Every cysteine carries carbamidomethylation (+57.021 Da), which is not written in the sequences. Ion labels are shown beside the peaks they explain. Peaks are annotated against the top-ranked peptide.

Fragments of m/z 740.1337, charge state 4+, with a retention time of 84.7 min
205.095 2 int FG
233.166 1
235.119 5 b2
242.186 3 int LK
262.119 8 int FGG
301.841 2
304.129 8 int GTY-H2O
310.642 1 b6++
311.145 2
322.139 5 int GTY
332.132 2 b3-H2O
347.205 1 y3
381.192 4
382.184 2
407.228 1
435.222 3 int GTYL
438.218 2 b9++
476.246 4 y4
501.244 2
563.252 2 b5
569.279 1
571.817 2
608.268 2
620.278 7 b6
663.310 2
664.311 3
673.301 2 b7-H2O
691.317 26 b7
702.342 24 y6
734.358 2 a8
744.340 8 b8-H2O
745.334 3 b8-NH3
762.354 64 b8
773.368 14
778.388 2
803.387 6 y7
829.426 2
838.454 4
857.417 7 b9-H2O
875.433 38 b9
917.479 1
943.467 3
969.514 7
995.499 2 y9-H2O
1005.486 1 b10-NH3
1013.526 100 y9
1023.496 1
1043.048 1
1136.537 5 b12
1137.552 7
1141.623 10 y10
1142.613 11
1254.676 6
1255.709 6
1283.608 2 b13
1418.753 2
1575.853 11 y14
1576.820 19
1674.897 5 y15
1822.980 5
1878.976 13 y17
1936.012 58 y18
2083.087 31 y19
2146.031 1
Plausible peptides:
- HPDNVGAALFGGFVGTYLKPLTPEETAR: 99%
Elemental formula: C135H205N35O40
Intensity explained: 80%
Cleavages seen: 17 of 27
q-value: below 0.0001
Protein: Homoserine kinase (SMACR_07850, A0A8S8ZLQ3)
Protein's organism: Sordaria macrospora
Residues the ladder does not order: H1-P2, D3-V5, G15-L18, P20-L21, P23-E24, T26-R28

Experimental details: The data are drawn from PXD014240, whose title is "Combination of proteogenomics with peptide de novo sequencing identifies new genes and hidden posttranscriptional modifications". Origin (species): Sordaria macrospora. Experimental condition: strain: R19027 (wild type); genotype: wild type; genome: PRJNA391581; material: mycelium; time: 7 days; medium: BMM liquid medium; method: trypsin digestion, pH 8. Cleaved with trypsin.